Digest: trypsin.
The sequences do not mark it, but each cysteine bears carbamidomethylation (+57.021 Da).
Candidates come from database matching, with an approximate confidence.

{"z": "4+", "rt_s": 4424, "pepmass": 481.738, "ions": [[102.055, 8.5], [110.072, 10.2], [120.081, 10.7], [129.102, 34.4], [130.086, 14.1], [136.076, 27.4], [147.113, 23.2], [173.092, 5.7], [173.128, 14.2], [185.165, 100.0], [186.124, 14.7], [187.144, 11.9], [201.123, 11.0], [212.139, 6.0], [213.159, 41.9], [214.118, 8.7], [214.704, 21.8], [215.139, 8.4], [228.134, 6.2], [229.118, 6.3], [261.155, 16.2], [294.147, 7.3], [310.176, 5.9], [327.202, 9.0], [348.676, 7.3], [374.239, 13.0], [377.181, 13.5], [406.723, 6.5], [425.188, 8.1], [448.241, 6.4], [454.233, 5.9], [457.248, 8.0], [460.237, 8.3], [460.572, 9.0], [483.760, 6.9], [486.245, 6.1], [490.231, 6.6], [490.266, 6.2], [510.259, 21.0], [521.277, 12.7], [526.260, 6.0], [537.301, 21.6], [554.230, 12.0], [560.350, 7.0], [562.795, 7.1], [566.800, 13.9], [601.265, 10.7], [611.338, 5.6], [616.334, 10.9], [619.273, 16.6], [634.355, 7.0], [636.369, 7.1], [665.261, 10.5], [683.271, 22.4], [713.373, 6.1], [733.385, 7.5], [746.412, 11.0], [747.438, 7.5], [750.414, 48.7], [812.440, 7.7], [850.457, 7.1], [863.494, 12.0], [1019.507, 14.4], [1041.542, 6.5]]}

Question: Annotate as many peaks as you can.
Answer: 147.113 y1 +K, 294.147 y2 +M[Oxidation], 425.188 y3 +M, 554.230 y4 +E, 683.271 y5 +E, 186.124 b2 +KG, 486.245 b4 +HY, 713.373 b6 +LN, 812.440 b7 +V, 406.723 b7++, 457.248 b8++ +T, 1041.542 b10 +AG, 521.277 b10++, 129.102 y1-H2O, 130.086 y1-NH3, 490.231 y4-CH4SO, 619.273 y5-CH4SO, 665.261 y5-H2O, 348.676 b6-NH3++, 448.241 b8-H2O++, 483.760 b9-H2O++, 562.795 b11-H2O++, 327.202 internal LNV, 490.266 internal YLNV, 102.055 imm. E, 110.072 imm. H, 136.076 imm. Y

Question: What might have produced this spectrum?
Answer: KGHYLNVTAGTVEEMM[Oxidation]K
Match probability: 0.90
Other candidates: KGHYLNVTAGTVEEM[Oxidation]MK - 0.10
The fragments leave the site open.